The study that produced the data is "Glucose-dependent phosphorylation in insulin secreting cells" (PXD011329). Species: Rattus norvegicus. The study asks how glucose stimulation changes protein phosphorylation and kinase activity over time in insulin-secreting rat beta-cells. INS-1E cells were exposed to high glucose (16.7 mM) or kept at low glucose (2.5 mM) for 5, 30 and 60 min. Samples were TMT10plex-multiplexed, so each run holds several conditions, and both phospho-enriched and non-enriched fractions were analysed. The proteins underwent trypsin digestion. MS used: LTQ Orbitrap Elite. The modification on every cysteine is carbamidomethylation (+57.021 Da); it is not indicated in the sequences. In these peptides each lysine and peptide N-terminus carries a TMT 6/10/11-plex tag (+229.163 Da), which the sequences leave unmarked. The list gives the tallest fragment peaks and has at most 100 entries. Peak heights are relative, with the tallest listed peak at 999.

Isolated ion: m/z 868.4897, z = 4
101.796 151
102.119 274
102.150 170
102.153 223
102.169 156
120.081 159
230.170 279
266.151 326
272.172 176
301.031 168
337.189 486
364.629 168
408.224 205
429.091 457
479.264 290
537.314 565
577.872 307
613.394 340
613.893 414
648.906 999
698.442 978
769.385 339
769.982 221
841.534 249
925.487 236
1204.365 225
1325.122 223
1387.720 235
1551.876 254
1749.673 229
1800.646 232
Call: KPAAGLSAAAVPPAAAAPLLDFSSDSVPPAPR
Estimated confidence: 0.60
Neutral mass: 3469.930 Da
Peak labels:
| m/z | ion |
|---|---|
| 120.081 | imm. F |
| 230.170 | intact tag |
| 266.151 | PPA internal |
| 272.172 | y2 |
| 337.189 | PPAA internal |
| 408.224 | PPAAA internal |
| 479.264 | PPAAAA internal |
| 537.314 | y5 |
| 577.872 | b8++ |
| 613.394 | b9++ |
| 613.893 | b9++ isotope |
| 648.906 | b10++ |
| 698.442 | b11++ |
| 925.487 | y9 |